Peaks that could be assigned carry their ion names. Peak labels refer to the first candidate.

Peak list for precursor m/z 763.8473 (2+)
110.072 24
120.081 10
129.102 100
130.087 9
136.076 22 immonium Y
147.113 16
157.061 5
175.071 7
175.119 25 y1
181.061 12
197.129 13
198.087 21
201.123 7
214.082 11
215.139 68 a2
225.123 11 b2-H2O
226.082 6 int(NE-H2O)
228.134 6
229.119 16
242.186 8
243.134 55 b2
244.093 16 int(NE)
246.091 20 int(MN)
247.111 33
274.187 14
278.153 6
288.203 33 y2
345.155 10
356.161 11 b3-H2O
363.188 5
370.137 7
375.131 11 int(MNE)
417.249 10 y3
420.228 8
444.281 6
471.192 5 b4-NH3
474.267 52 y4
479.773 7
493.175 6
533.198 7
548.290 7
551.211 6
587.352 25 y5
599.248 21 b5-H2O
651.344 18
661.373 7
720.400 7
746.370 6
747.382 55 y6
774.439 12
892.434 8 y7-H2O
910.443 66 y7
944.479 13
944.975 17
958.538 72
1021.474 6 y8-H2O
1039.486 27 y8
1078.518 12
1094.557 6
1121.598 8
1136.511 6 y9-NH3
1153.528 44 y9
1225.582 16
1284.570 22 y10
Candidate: ELMNEYC(cam)IGELR (90%)
PTMs: carbamidomethylation on C7 | Formula: C64H103N17O22S2 | Calculated mass: 1525.6905 Da | Error: -6.8 ppm | Bonds covered: 10 of 11 | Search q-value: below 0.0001 | Protein's organism: Nematostella vectensis | Order not shown by the fragments: E1-L2
Likely interfering peptide: SSGSSYPSLLQC(cam)LK (2+, m/z 763.88): y1 147.113, b2 175.071, y3 420.228, y5 661.373, y8 958.538, y9 1121.598

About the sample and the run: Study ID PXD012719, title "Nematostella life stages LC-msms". The sample is from Nematostella vectensis. Proteins were proteolysed with trypsin. Acquisition: HCD on Q Exactive.